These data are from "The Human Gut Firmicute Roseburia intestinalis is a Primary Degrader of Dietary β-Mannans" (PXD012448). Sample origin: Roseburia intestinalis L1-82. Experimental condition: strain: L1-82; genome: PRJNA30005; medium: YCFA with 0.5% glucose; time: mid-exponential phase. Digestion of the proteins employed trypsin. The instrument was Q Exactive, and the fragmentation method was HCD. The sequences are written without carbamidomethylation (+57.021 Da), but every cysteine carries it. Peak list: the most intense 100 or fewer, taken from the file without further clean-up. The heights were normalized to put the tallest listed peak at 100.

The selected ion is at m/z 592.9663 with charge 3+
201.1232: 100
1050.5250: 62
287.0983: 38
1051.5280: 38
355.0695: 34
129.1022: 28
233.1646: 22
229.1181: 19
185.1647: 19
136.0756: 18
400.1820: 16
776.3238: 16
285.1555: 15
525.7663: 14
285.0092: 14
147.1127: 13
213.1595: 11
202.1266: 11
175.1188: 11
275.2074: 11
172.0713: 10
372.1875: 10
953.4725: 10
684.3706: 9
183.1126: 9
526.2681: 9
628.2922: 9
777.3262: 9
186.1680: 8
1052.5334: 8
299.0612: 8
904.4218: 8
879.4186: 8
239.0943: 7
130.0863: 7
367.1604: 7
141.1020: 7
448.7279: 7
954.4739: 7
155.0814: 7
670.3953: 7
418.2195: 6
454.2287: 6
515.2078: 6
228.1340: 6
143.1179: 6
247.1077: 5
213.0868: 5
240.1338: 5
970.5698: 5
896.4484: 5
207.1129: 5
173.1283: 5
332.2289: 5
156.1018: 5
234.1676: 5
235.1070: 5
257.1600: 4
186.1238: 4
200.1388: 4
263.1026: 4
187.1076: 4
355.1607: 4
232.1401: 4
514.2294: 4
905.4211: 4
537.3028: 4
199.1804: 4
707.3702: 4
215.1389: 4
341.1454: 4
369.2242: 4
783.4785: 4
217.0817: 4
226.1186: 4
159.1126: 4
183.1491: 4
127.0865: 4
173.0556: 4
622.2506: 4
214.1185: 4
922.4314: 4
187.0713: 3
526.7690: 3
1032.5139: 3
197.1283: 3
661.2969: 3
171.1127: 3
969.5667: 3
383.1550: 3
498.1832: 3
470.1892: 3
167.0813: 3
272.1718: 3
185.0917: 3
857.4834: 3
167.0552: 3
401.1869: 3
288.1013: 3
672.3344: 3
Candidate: DLDGNLVPGPDFFDKK (secure)
Modifications: none
Explained intensity: 54%
Bond coverage: 10 of 15
Precursor neutral mass: 1775.877 Da
Order not shown by the fragments: D1-L2, D3-N5, P10-D11, F13-D14
Marked peaks: 147.1127 y1; 275.2074 y2; 537.3028 y4; 684.3706 y5; 896.4484 y7; 448.7279 y7²⁺; 953.4725 y8; 1050.5250 y9; 525.7663 y9²⁺; 229.1181 b2; 515.2078 b5; 628.2922 b6; 129.1022 y1-H2O; 130.0863 y1-NH3; 187.1076 y3-NH3²⁺; 879.4186 y7-NH3; 1032.5139 y9-H2O; 383.1550 b4-H2O; 498.1832 b5-NH3; 201.1232 a2; 285.1555 int(GNL); 287.0983 int(DGN); 367.1604 int(PGPD); 400.1820 int(LDGN); 514.2294 int(PGPDF); 622.2506 int(PDFFD); 661.2969 int(PGPDFF); 202.1266 a2+i; 288.1013 int(DGN)+i; 401.1869 int(LDGN)+i; 526.2681 y9²⁺+i; 526.7690 y9²⁺+2i; 954.4739 y8+i; 1051.5280 y9+i; 1052.5334 y9+2i